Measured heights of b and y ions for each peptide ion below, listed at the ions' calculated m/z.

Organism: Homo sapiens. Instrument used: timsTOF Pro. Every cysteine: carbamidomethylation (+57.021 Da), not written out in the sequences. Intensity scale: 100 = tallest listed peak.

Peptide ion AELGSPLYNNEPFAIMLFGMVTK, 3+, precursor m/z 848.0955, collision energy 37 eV
458.225 86 b5
478.269 61 y4
668.361 67 b7
677.867 100 y12²⁺
682.359 92 y6
795.443 50 y7
799.409 39 y14²⁺
926.484 62 y8
1110.605 48 y10
1354.726 60 y12

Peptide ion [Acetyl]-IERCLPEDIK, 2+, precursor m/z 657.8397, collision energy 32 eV
260.197 100 y2
375.224 41 y3
441.246 26 b3
504.266 27 y4
601.276 29 b4
811.413 40 b6
874.434 41 y7
940.456 3 b7
1055.483 25 b8
1168.567 28 b9

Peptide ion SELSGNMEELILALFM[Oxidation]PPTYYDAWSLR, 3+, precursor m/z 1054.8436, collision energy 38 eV
217.082 36 b2
330.166 65 b3
588.262 50 b6
684.833 100 y11²⁺
758.350 53 y12²⁺
831.885 24 y13²⁺
910.442 95 y7
923.945 31 y15²⁺
1090.472 39 b10
1203.556 16 b11
1271.605 10 y10
1316.640 24 b12
1368.658 34 y11
1387.677 33 b13

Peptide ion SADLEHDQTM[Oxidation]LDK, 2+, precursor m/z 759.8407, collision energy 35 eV
262.140 84 y2
274.103 59 b3
516.230 69 b5
522.259 100 y4
623.307 78 y5
653.289 54 b6
751.365 37 y6
768.316 53 b7
866.392 46 y7
896.374 50 b8
1003.451 46 y8
1132.494 24 y9
1144.458 58 b10

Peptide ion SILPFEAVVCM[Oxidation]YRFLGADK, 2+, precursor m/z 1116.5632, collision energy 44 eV
687.371 26 b6
956.545 37 b9
1116.551 100 y9
1116.576 61 b10
1474.718 43 y12

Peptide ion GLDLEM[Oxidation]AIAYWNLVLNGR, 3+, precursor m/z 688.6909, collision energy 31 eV
346.183 86 y3
459.267 75 y4
558.336 85 y5
671.420 100 y6
746.339 68 b7
768.903 78 y13²⁺
930.460 66 b9

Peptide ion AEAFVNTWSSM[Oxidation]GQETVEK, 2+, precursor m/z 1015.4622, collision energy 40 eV
272.124 100 b3
476.271 99 y4
605.314 43 y5
632.304 47 b6
733.352 53 b7
790.394 48 y7
1006.463 52 b9
1111.494 83 y10
1297.573 48 y11

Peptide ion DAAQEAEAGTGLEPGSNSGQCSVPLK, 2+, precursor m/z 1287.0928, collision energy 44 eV
456.318 59 y4
703.381 49 y6
715.289 55 b7
786.326 100 b8
1243.544 50 b13
1330.642 66 y13

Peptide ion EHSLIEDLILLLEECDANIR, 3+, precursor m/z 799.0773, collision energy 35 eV
288.203 98 y2
402.246 100 y3
412.693 91 b7²⁺
473.283 47 y4
525.777 90 b9²⁺
560.259 69 y9²⁺
580.309 79 b5
582.319 83 b10²⁺
588.310 64 y5
638.861 67 b11²⁺
695.403 84 b12²⁺
709.352 88 b6
748.341 44 y6
759.924 55 b13²⁺
824.378 17 b7
824.446 60 b14²⁺
877.383 34 y7
937.463 41 b8
1006.426 77 y8
1050.547 50 b9
1119.510 54 y9
1163.631 38 b10

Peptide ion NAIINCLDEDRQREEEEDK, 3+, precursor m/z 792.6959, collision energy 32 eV
262.140 40 y2
299.171 35 b3
412.255 31 b4
526.298 45 b5
609.789 100 y9²⁺
649.268 46 y5
845.879 59 y13²⁺
925.895 55 y14²⁺
934.411 20 y7
982.916 67 y15²⁺
993.453 52 b16²⁺
1039.458 69 y16²⁺
1096.000 18 y17²⁺
1115.487 9 b18²⁺
1158.510 31 b10

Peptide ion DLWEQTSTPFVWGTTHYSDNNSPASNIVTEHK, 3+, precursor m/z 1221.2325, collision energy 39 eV
415.198 100 b3
544.240 80 b4
613.330 20 y5
672.299 44 b5
773.346 87 b6